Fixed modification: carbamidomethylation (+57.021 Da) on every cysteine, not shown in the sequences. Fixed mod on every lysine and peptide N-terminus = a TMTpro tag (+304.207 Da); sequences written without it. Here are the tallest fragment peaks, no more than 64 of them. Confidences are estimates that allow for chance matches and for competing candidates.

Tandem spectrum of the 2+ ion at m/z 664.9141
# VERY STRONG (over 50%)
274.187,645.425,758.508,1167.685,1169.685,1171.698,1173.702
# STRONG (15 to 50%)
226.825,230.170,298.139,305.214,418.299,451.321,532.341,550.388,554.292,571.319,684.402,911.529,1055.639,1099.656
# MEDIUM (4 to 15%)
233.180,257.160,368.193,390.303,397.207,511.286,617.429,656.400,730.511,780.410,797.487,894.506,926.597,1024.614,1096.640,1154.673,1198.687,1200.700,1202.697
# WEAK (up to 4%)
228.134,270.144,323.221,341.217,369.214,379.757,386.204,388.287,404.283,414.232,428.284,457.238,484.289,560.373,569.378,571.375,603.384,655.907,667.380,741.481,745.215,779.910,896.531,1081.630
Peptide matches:
- LNIIPAEVR - 75%
- INLIPAEVR - 20%
Mass alone cannot separate the I and L versions.
Interpreted peaks, assuming the first:
274.187 → y2
571.319 → y5
684.402 → y6
797.487 → y7
911.529 → y8
418.299 → b1
532.341 → b2
645.425 → b3
758.508 → b4
926.597 → b6
1055.639 → b7
257.160 → y2-NH3
386.204 → y3-NH3
457.238 → y4-NH3
554.292 → y5-NH3
667.380 → y6-NH3
894.506 → y8-NH3
741.481 → b4-NH3
390.303 → a1
617.429 → a3
730.511 → a4
655.907 → precursor-H2O²⁺
656.400 → precursor-NH3²⁺
228.134 → NI internal
298.139 → PAE internal
341.217 → NII internal
397.207 → PAEV internal
305.214 → intact tag

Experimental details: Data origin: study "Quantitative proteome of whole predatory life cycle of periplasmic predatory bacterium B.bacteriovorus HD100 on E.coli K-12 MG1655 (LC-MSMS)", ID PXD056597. The sample was sourced from Bdellovibrio bacteriovorus HD100. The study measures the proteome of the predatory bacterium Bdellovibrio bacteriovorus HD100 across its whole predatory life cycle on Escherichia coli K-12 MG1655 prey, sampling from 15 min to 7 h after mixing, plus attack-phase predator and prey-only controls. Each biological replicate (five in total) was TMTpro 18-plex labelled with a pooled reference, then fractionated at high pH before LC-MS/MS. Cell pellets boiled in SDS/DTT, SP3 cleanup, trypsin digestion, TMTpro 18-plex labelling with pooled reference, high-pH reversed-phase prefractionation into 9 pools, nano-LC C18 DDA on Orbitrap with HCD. The peptides come from proteins digested with trypsin. Data were collected on Orbitrap Fusion Lumos.